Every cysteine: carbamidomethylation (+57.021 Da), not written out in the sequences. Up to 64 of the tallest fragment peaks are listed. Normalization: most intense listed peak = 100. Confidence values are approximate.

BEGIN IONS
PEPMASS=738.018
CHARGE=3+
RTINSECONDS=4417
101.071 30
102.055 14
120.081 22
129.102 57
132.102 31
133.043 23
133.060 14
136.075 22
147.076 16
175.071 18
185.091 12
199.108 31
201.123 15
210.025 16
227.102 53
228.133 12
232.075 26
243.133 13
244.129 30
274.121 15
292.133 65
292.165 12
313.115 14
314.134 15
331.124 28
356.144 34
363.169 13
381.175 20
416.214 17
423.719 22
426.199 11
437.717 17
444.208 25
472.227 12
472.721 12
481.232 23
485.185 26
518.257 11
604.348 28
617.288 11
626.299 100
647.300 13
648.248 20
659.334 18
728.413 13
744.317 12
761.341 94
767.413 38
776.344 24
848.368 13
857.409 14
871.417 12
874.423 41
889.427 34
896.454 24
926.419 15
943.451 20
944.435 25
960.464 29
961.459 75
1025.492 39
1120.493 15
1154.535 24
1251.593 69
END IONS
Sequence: SSQKSENISPEEEYKIACL, 0.99
PTMs: only the fixed ones; Monoisotopic mass: 2211.0365 Da; Intensity explained: 78%; Bond coverage: 14 of 18; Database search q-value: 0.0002
Annotated peaks:
y1	132.102
y2	292.133
y3	363.169
y5	604.348
y6	767.413
y7	896.454
y8	1025.492
y9	1154.535
y10	1251.593
y10(2+)	626.299
b2	175.071
b5	518.257
b6	647.300
b7	761.341
b7(2+)	381.175
b8	874.423
b8(2+)	437.717
b9	961.459
b9(2+)	481.232
y2-18	274.121
y10-18(2+)	617.288
b7-17	744.317
b9-18	943.451
b9-17	944.435
b9-18(2+)	472.227
b9-17(2+)	472.721
a2	147.076
SP internal	185.091
PE-28 internal	199.108
IS internal	201.123
PE internal	227.102
NI internal	228.133
AC internal	232.075
YK internal	292.165
SEN-18 internal	313.115
SPE internal	314.134
SEN internal	331.124
PEE internal	356.144
SENI internal	444.208
PEEE internal	485.185
PEEEY internal	648.248
PEEEYK internal	776.344
imm Q	101.071
imm E	102.055
imm C(cam)	133.043
imm Y	136.075

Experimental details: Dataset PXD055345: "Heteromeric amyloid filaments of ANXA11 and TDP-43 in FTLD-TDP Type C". The sample under study is from Homo sapiens. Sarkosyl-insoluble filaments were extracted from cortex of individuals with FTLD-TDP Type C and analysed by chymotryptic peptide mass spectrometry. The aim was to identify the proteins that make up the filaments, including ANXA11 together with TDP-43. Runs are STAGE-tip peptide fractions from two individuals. The sample: material: prefrontal cortex, sarkosyl-insoluble filament extract; clinical group: FTLD-TDP type C; extract: sarkosyl-insoluble, chymotrypsin digest; fraction: 1. enzyme=chymotrypsin. Mass spectrometer Q Exactive Plus, fragmentation HCD.